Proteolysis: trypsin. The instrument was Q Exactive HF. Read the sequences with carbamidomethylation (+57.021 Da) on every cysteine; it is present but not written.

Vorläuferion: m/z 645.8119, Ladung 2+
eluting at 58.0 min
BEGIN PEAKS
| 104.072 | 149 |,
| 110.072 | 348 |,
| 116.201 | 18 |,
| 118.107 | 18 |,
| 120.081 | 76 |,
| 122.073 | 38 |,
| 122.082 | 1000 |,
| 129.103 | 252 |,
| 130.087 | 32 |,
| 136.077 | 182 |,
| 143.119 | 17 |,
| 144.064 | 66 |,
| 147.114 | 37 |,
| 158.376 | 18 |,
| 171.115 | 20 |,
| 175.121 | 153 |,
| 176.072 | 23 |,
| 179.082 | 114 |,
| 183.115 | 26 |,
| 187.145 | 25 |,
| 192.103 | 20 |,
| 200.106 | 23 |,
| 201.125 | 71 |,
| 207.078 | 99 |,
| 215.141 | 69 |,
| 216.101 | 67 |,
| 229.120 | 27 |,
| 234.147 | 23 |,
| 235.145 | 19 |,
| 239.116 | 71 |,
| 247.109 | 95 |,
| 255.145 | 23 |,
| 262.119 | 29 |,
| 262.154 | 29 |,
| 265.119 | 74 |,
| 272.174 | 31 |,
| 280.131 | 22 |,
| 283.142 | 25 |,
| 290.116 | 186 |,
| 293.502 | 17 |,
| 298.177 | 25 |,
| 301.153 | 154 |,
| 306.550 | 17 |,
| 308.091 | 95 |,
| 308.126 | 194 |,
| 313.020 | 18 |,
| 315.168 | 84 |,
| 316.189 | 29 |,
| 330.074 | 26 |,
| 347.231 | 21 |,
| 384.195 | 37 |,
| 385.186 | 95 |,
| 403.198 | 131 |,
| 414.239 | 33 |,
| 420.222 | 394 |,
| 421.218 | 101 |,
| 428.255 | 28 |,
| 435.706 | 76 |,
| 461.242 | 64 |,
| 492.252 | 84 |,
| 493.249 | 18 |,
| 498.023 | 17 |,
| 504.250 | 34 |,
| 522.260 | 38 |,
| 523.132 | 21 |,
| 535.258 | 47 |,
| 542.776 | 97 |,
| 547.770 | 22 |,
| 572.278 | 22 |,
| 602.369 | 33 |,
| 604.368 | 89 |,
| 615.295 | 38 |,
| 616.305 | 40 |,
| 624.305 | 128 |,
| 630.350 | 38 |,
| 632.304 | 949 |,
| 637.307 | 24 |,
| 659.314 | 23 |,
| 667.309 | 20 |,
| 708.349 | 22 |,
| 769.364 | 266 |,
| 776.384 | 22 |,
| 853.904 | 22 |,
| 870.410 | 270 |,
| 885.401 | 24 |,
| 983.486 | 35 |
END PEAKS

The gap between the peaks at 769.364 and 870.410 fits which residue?
Measured gap 101.046 versus residue mass 101.048: a match to threonine (T).

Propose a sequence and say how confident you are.
[Carbamyl]-YTLTHPDGTSR, 0.85

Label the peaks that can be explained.
mz,ion
632.304,y6
420.222,y4
110.072,immonium H
870.410,y8
769.364,y7
308.126,b2
290.116,b2-H2O
136.077,immonium Y
175.121,y1
403.198,b3-H2O
179.082,a1
207.078,b1
542.776,y10++
385.186,y7++
492.252,y9++
435.706,y8++
239.116,internal TH
215.141,internal TL
522.260,b4
504.250,b4-H2O
262.154,y2
316.189,internal TLT
298.177,internal TLT-H2O
187.145,internal TL-CO
659.314,b5
280.131,a2

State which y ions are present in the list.
y1, y2, y4, y6, y7, y8, y9 and y10.

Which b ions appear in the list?
b1, b2, b4 and b5.